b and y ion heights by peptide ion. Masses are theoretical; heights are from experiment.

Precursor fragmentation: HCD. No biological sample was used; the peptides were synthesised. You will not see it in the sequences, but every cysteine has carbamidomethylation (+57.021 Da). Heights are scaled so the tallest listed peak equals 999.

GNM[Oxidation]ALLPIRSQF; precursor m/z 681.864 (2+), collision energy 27
166.086 200 y1
294.145 100 y2
319.107 90 b3
390.144 90 b4
503.228 280 b5
535.295 80 b10++
537.278 60 y4
616.312 490 b6
650.362 210 y5
747.415 999 y6
860.499 699 y7
1069.582 70 b10

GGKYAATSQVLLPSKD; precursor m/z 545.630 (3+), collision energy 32
134.045 20 y1
136.074 50 immonium Y
223.616 40 y4++
243.145 20 b3
262.140 160 y2
280.158 20 y5++
325.169 40 b7++
349.172 100 y3
368.685 20 b8++
406.208 30 b4
432.714 60 b9++
446.225 999 y4
477.246 70 b5
482.248 30 b10++
548.283 160 b6
559.309 300 y5
649.330 110 b7
672.393 220 y6
736.362 40 b8
771.461 110 y7
864.421 180 b9
899.520 10 y8
963.489 90 b10
1076.573 40 b11

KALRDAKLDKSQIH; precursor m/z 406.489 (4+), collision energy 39
156.077 999 y1
200.139 20 b2
269.161 160 y2
306.677 20 y5++
328.198 20 b6++
364.190 10 y6++
397.219 10 y3
484.251 90 y4
506.301 40 b9++
584.352 40 b5
612.346 20 y5
655.389 140 b6
727.373 20 y6